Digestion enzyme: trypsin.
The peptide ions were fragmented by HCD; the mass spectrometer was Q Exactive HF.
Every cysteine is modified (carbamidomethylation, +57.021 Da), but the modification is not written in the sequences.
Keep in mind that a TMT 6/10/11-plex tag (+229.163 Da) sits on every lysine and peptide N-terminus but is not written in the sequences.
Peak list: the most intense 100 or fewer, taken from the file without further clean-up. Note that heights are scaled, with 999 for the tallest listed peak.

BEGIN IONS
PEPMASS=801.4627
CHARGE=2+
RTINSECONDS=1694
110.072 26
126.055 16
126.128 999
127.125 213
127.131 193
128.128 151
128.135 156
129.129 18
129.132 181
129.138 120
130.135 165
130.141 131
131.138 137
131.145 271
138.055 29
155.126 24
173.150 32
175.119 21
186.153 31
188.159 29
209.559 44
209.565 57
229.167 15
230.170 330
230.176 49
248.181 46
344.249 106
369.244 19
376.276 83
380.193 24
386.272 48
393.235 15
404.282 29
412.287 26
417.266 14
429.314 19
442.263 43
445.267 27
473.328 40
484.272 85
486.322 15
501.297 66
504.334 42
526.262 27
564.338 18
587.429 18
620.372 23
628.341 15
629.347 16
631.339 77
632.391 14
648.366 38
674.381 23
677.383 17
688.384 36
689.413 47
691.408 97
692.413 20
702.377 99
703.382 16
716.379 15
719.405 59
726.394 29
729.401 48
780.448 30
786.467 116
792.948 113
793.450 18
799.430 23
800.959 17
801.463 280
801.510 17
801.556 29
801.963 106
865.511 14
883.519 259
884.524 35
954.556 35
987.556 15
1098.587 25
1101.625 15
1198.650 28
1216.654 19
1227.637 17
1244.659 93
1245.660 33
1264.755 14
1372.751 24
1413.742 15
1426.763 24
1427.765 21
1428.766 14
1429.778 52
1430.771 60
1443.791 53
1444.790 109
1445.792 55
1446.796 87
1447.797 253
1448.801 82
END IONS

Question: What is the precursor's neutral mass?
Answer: Taking the proton mass 1.00728 off the m/z and then multiplying by 2 gives 1600.911 Da.

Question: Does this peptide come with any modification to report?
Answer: Nope.

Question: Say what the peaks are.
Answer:
376.276: y1 +K
504.334: y2 +Q
632.391: y3 +Q
689.413: y4 +G
786.467: y5 +P
883.519: y6 +P
442.263: y6 2+
954.556: y7 +A
1101.625: y8 +F
1216.654: y9 +D
386.272: b1 +R
501.297: b2 +D
648.366: b3 +F
719.405: b4 +A
1098.587: b8
486.322: y2-H2O
1198.650: y9-H2O
484.272: b2-NH3
631.339: b3-NH3
702.377: b4-NH3
799.430: b5-NH3
620.372: a3
691.408: a4
792.948: prec-NH3 2+
801.463: prec 2+
380.193: PPGQ internal
230.170: whole tag
126.128: reporter ion
127.125: reporter ion
127.131: reporter ion
128.128: reporter ion
128.135: reporter ion
129.129: reporter ion
129.132: reporter ion
129.138: reporter ion
130.135: reporter ion
130.141: reporter ion
131.138: reporter ion
131.145: reporter ion
692.413: a4 13C
703.382: b4-NH3 13C
793.450: prec-NH3 2+ 13C
801.963: prec 2+ 13C
884.524: y6 13C

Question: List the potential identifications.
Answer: RDFAPPGQQK (confidence 0.99)